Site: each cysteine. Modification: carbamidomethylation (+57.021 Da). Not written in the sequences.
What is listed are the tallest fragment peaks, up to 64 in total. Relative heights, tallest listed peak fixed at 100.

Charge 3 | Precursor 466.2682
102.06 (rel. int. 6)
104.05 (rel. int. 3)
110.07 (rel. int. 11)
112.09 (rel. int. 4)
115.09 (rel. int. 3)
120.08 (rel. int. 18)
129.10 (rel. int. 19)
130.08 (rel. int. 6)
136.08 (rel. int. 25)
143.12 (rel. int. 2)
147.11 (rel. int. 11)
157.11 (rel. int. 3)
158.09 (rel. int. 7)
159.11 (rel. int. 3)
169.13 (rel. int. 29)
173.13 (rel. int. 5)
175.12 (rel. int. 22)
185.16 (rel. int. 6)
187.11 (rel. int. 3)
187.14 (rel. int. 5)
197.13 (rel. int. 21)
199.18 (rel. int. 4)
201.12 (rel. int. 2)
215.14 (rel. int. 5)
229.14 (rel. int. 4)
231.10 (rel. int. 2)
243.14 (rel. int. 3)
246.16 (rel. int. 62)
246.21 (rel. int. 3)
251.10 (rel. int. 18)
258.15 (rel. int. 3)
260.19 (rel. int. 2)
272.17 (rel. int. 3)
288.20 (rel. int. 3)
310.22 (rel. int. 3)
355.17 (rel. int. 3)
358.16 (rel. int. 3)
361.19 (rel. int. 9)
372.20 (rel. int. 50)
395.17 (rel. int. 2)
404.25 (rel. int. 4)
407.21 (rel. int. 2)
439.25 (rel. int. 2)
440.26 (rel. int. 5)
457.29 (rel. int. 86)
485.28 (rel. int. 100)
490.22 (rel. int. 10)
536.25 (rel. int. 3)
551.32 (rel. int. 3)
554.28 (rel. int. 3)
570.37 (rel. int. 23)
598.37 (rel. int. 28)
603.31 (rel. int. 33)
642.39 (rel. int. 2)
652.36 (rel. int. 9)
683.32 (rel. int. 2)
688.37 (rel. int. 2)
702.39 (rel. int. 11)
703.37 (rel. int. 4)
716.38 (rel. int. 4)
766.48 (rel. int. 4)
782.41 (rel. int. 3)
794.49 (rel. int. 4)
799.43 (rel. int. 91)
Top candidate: RTNIIPVLEDAR (prob. 65%); else RTNIIPVIEDAR (prob. 30%)
Measured neutral mass: 1395.783 Da
Identified fragments (first sequence): immonium E = 102.06, immonium R-NH3 = 112.09, y1-H2O = 157.11, y1-NH3 = 158.09, int(PV-CO) = 169.13, y1 = 175.12, int(PV) = 197.13, int(LE-CO) = 215.14, int(LE) = 243.14, y2 = 246.16, int(IPV) = 310.22, b3-NH3 = 355.17, int(LED) = 358.16, y3 = 361.19, b3 = 372.20, int(PVLE) = 439.25, a4 = 457.29, b4 = 485.28, y4 = 490.22, int(PVLED) = 554.28, a5 = 570.37, b5 = 598.37, y5 = 603.31, y6 = 702.39, y7-NH3 = 782.41, b7 = 794.49, y7 = 799.43

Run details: Sample source (organism): Rattus norvegicus. Endogenous PRG1 (PLPPR4) was immunoprecipitated from primary rat hippocampal neurons at 10 days in vitro to find co-purifying proteins. Four acquisitions compare anti-PRG1 with mouse IgG isotype control immunoprecipitations, each with and without added CaCl2. Sample details: material: primary hippocampal neurons, immunoprecipitate; time: 10 days in vitro. For digestion, trypsin was used. The instrument used was Q Exactive HF-X. The software merged each recognised isotope cluster into one peak at charge 1.